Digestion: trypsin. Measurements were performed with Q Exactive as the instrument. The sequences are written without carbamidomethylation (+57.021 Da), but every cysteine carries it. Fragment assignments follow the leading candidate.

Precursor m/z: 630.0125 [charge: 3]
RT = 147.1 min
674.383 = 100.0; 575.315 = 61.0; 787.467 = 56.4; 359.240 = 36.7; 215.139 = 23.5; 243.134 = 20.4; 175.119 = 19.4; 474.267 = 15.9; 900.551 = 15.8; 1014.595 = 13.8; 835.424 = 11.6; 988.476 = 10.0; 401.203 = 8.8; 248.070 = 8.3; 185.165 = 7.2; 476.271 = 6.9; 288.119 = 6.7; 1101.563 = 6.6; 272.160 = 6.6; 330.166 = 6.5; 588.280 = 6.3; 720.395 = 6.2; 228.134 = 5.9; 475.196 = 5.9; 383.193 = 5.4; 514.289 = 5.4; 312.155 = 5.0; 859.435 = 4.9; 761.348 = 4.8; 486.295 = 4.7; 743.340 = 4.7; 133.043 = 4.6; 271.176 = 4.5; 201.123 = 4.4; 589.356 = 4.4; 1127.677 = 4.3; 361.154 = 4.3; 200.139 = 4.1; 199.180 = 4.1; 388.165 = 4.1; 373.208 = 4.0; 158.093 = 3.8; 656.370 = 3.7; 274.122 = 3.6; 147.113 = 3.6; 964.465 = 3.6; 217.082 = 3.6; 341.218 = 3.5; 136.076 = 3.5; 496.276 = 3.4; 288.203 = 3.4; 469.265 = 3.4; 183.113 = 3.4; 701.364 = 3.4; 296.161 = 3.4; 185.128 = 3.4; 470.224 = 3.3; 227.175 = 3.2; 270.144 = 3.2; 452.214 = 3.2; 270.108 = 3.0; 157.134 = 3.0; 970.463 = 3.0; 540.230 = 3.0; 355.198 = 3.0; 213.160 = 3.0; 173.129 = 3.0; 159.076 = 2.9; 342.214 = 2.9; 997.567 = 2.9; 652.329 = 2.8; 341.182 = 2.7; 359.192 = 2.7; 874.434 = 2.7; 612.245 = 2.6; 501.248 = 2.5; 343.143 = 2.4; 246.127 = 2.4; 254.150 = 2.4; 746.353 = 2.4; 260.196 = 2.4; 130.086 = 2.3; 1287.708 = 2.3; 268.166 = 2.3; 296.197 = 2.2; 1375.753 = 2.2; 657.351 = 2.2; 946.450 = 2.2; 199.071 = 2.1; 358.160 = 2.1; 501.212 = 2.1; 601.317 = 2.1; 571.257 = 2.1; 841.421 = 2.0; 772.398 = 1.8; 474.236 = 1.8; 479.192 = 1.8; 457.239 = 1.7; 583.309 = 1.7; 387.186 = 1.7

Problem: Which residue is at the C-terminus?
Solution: The residue is arginine (R).

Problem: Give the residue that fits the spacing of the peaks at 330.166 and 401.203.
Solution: Here the gap is 71.037, a match for alanine (A) with its residue mass of 71.037.

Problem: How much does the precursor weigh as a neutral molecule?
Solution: It is 1887.016 Da, since (m/z − 1.00728) × 3 gives that value.

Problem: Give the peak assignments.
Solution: 175.119: y1 +R, 288.203: y2 +L, 359.240: y3 +A, 474.267: y4 +D, 575.315: y5 +T, 674.383: y6 +V, 787.467: y7 +L, 900.551: y8 +L, 1014.595: y9 +N, 1127.677: y10 +L, 1287.708: y11 +C, 243.134: b2 +LE, 330.166: b3 +S, 401.203: b4 +A, 514.289: b5 +L, 601.317: b6 +S, 761.348: b7 +C, 874.434: b8 +L, 988.476: b9 +N, 1101.563: b10 +L, 158.093: y1-NH3, 271.176: y2-NH3, 342.214: y3-NH3, 457.239: y4-NH3, 656.370: y6-H2O, 657.351: y6-NH3, 997.567: y9-NH3, 312.155: b3-H2O, 383.193: b4-H2O, 496.276: b5-H2O, 583.309: b6-H2O, 743.340: b7-H2O, 970.463: b9-H2O, 215.139: a2, 373.208: a4, 486.295: a5, 157.134: internal-AL-CO, 159.076: internal-SA, 173.129: internal-LS-CO, 183.113: internal-LS-H2O, 185.128: internal-AL, 185.165: internal-LV-CO, 199.071: internal-ES-H2O, 199.180: internal-LL-CO, 200.139: internal-LN-CO, 201.123: internal-LS, 213.160: internal-LV, 217.082: internal-ES, 227.175: internal-LL, 228.134: internal-LN, 246.127: internal-CL-CO, 248.070: internal-SC, 254.150: internal-SAL-H2O, 270.108: internal-ESA-H2O, 272.160: internal-SAL, 274.122: internal-CL, 288.119: internal-ESA, 341.218: internal-LNL, 343.143: internal-LSC-H2O, 359.192: internal-SALS, 361.154: internal-LSC, 387.186: internal-VTDA, 388.165: internal-CLN, 474.236: internal-LSCL, 475.196: internal-SCLN, 501.248: internal-CLNL, 133.043: C(cam) immonium

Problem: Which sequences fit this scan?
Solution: LESALSCLNLLVTDALR 0.99